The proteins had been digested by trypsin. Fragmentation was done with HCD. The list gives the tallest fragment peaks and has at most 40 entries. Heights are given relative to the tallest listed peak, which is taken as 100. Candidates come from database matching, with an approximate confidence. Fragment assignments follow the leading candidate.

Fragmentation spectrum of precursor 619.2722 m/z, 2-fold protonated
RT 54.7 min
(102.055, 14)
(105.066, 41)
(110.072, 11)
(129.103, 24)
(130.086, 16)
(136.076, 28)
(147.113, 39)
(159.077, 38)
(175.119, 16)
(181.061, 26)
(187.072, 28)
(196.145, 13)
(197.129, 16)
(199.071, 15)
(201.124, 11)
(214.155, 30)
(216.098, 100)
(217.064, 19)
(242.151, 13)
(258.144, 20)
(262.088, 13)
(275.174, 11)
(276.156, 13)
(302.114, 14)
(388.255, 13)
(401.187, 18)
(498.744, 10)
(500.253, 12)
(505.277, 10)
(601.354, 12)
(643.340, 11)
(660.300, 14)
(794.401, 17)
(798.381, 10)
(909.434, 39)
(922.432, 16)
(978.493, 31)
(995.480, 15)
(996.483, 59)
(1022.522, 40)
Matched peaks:
- 147.113: y_1
- 276.156: y_2
- 922.432: y_7
- 187.072: b_2
- 129.103: y_1-H2O
- 130.086: y_1-NH3
- 258.144: y_2-H2O
- 159.077: a_2
- 102.055: immonium E
Candidates, best first: {"DAENEW[Trp->Kynurenin]NVEK": "unlikely"}